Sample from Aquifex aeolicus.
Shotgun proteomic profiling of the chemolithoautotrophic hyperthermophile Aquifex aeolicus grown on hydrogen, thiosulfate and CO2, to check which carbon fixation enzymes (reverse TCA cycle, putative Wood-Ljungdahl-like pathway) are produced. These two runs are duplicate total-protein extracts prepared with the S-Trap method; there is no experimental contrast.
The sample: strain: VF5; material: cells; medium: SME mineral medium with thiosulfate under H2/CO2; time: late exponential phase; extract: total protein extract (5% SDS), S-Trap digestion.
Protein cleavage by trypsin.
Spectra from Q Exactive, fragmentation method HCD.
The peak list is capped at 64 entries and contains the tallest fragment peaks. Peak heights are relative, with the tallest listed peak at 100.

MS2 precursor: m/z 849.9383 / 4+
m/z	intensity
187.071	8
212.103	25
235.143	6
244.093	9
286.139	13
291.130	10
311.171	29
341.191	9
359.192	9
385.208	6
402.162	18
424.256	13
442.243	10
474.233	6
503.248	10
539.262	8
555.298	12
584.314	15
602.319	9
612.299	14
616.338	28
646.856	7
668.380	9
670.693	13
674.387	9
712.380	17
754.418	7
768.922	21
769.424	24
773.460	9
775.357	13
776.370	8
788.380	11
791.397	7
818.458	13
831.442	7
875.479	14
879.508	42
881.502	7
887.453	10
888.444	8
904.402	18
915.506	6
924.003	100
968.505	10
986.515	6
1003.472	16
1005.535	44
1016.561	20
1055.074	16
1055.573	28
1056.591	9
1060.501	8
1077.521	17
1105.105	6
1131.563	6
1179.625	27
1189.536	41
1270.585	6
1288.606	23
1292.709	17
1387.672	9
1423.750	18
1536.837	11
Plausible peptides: {"ASDQPIYEVGEVVYPNVIMIYHPQVITHGK": "firm"}
Mods: none; Elemental formula: C156H238N38O45S; Theoretical neutral mass: 3395.7224 Da; Mass error: +0.5 ppm; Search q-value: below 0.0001; Protein: Ferredoxin oxidoreductase gamma subunit (forG2, O67231); Residues the ladder does not order: A1-Q4, P5-I6, P23-I26, H28-K30
Labelled peaks:
187.071	8	internal GE
212.103	25	internal PN
235.143	6	?
244.093	9	internal DQ
286.139	13	internal EVG
291.130	10	?
311.171	29	internal PNV
341.191	9	y3
359.192	9	?
385.208	6	internal VGEV
402.162	18	b4
424.256	13	internal PNVI
442.243	10	y4
474.233	6	internal VYPN
503.248	10	internal PIYE
539.262	8	?
555.298	12	internal PNVIM
584.314	15	?
602.319	9	internal PIYEV
612.299	14	b6
616.338	28	y16^3
646.856	7	y11^2
668.380	9	internal PNVIMI
670.693	13	y17^3
674.387	9	?
712.380	17	y12^2
754.418	7	?
768.922	21	y13^2
769.424	24	y13^2+i
773.460	9	?
775.357	13	b7
776.370	8	?
788.380	11	?
791.397	7	?
818.458	13	y14^2
831.442	7	?
875.479	14	y15^2
879.508	42	y8
881.502	7	?
887.453	10	?
888.444	8	?
904.402	18	b8
915.506	6	?
924.003	100	y16^2
968.505	10	?
986.515	6	?
1003.472	16	b9
1005.535	44	y17^2
1016.561	20	y9
1055.074	16	y18^2
1055.573	28	y18^2+i
1056.591	9	?
1060.501	8	b10
1077.521	17	?
1105.105	6	?
1131.563	6	?
1179.625	27	y10
1189.536	41	b11
1270.585	6	b12-18
1288.606	23	b12
1292.709	17	y11
1387.672	9	b13
1423.750	18	y12
1536.837	11	y13